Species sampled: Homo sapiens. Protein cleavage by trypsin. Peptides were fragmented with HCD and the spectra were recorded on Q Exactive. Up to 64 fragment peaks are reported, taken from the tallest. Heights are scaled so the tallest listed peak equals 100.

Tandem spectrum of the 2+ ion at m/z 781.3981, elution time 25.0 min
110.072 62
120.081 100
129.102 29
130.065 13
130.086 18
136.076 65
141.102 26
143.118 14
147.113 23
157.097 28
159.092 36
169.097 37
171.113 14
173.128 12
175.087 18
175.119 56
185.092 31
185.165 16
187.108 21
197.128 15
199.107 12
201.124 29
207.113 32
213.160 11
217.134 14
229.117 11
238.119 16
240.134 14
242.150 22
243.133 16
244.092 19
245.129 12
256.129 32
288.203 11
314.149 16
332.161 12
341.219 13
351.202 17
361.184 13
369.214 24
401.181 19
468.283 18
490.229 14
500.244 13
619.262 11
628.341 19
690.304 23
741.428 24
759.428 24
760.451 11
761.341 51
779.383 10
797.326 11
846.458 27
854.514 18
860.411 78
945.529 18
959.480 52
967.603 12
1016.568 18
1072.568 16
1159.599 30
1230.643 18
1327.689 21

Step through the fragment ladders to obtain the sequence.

From precursor m/z 781.3981 and charge 2+, the neutral mass comes to 1560.782 Da.

y ladder from the C-terminus, baseline water + proton = 19.018:
y1 175.119: +156.101 = R
y(n) 361.184: +186.065 = a gap consistent with W, or A + D, or E + G
y(n) 619.262: +258.078 = maybe E + E
y(n) 690.304: +71.042 = A
y(n) 761.341: +71.037 = A
y(n) 860.411: +99.070 = V
y(n) 959.480: +99.069 = V
y(n) 1159.599: +200.119 = a gap consistent with L/I + S, or T + V
y(n) 1230.643: +71.044 = A
y(n) 1327.689: +97.046 = P
From the last y ion to the whole peptide (MH+): 234.10 = a gap consistent with A + Y, or F + S, or H + P

b series, N-terminal end first, starting from the mass of a proton (1.007):
b(n) 332.161: +331.154 = a stretch that the mass alone does not identify
b(n) 490.229: +158.068 = a gap consistent with A + S, or G + T
b(n) 1072.568: +582.339 = a stretch that the mass alone does not identify

Joining the ladders at b 490.229 and y 1159.599: 87.03 = S
Joining the ladders at b 490.229 and y 959.480: 113.09 = L/I
Joining the ladders at b 1072.568 and y 619.262: 129.03 = E
Joining the ladders at b 1072.568 and y 361.184: 129.04 = E

Sequence with mass gaps: (234.10 Da)PASLVVAAEE(186.065 Da)R. L = Leu or Ile.

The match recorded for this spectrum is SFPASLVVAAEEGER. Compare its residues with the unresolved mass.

234.10 = SF (calculated 234.100)
186.065 = GE (calculated 186.064)
The peptide's calculated mass is 1560.778 Da.

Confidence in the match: 99%
Peak labels:
  120.081 Imm-F
  175.119 y1
  207.113 a2
  238.119 internal PAS-H2O
  242.150 internal VAA
  256.129 internal PAS
  314.149 b3-H2O
  332.161 b3
  341.219 internal VVAA
  361.184 y3
  369.214 internal PASL
  468.283 internal PASLV
  490.229 b5
  619.262 y5
  690.304 y6
  761.341 y7
  860.411 y8
  959.480 y9
  1072.568 b11
  1159.599 y11
  1230.643 y12
  1327.689 y13